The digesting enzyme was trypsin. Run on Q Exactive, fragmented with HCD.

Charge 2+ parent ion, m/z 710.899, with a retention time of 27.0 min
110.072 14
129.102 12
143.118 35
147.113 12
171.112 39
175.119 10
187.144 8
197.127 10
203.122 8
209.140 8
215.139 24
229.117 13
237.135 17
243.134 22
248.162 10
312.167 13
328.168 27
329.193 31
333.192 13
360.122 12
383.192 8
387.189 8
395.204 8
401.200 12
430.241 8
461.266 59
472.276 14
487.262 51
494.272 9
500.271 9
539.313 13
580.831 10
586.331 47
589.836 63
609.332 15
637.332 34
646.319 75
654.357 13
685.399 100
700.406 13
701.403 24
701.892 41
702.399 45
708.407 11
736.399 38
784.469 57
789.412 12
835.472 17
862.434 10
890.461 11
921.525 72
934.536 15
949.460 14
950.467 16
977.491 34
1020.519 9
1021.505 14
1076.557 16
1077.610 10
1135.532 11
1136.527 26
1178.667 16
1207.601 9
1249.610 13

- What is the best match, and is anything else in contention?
  LETGVHVVVGTPGR - secure, 99%

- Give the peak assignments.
  110.072 (Imm-H); 175.119 (y1); 209.140 (int VH-28); 215.139 (a2); 237.135 (int VH); 243.134 (b2); 312.167 (y3-17); 329.193 (y3); 383.192 (b4-18); 387.189 (int ETGV); 395.204 (int TGVH); 401.200 (b4); 430.241 (y4); 461.266 (y9^2); 472.276 (a5); 487.262 (y5); 500.271 (b5); 539.313 (y11^2); 580.831 (y12-18^2); 586.331 (y6); 589.836 (y12^2); 609.332 (a6); 637.332 (b6); 654.357 (y13^2); 685.399 (y7); 701.892 (parent-18^2); 702.399 (parent-18^2 iso1); 708.407 (a7); 736.399 (b7); 784.469 (y8); 835.472 (b8); 921.525 (y9); 934.536 (b9); 1077.610 (y11); 1178.667 (y12)